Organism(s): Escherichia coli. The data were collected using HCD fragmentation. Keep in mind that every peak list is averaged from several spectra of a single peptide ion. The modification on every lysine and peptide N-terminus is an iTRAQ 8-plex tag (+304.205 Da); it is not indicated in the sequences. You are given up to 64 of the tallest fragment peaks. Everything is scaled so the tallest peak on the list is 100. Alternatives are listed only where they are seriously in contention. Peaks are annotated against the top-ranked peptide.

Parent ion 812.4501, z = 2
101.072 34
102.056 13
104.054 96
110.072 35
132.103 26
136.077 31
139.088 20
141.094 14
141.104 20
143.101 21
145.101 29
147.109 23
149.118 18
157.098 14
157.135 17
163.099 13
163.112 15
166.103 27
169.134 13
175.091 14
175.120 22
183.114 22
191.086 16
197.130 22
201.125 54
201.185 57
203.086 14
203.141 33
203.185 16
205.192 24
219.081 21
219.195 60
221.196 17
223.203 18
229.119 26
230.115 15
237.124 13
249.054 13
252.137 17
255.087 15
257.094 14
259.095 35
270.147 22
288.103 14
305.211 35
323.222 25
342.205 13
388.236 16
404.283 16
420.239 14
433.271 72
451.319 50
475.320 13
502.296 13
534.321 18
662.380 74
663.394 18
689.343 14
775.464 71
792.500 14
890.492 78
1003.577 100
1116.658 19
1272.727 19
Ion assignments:
1003.577 b6
104.054 M immonium
890.492 b5
662.380 b3
433.271 b1
775.464 b4
305.211 tag ion
101.072 Q immonium
203.141 y2
132.103 y1
1116.658 b7
1272.727 b9-H2O
534.321 b2
663.394 b3 13C
342.205 int. IN[Deamidated]L
Putative peptide: QTQIN[Deamidated]LLSSMAI (prob. 99%)
Mods: deamidation on N5
Calculated monoisotopic mass: 1622.8856 Da
Share of listed intensity explained: 40%
Backbone bonds with an ion: 9 of 11
Protein match: Glutaredoxin 2 (grxB, P0AC59)
Protein's organism: Escherichia coli
Order not shown by the fragments: S8-M10